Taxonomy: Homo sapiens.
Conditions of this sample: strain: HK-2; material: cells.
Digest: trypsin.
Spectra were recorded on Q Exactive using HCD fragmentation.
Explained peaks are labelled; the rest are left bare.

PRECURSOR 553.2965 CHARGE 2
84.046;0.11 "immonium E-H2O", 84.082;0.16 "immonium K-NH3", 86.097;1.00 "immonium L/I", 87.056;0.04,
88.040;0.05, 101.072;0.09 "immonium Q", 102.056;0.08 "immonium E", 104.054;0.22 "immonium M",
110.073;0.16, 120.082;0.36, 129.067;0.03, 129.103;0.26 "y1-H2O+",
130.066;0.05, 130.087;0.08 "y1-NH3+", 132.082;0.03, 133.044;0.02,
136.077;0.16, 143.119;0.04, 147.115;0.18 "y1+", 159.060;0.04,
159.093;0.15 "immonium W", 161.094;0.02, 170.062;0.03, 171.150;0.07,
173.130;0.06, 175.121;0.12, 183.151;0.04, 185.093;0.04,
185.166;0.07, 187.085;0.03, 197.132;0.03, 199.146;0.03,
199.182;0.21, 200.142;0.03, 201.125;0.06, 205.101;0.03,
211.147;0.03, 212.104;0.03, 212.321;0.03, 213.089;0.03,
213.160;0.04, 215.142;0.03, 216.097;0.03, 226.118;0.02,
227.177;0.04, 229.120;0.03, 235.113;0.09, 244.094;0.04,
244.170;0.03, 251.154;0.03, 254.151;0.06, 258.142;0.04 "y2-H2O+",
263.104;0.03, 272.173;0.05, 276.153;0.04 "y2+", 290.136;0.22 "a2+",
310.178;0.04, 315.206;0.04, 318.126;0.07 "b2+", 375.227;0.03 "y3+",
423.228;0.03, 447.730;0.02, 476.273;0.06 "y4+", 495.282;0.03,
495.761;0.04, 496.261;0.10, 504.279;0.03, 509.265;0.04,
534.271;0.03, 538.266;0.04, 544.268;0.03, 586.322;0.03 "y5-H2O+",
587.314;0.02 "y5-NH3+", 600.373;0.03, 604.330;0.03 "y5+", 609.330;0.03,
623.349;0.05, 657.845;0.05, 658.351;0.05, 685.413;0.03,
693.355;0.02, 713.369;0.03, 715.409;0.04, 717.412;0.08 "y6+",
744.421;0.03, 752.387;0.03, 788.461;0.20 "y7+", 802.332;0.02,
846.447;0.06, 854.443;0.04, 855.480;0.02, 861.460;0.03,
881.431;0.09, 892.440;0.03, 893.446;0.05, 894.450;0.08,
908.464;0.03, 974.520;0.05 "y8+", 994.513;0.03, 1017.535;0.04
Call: MWALQTVEK
Chance of being right: 0.99
Other possibilities: none
Modifications: none
Formula: C50H80N12O14S
Calculated mass: 1104.5638 Da
Precursor mass error: +13.3 ppm
Matched intensity: 45%
Cleavages seen: 8 of 8
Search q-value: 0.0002
Protein: Transmembrane protein 205 (TMEM205, Q6UW68)
Taxon: Homo sapiens
Observed mass: 1104.578 Da
Order not shown by the fragments: none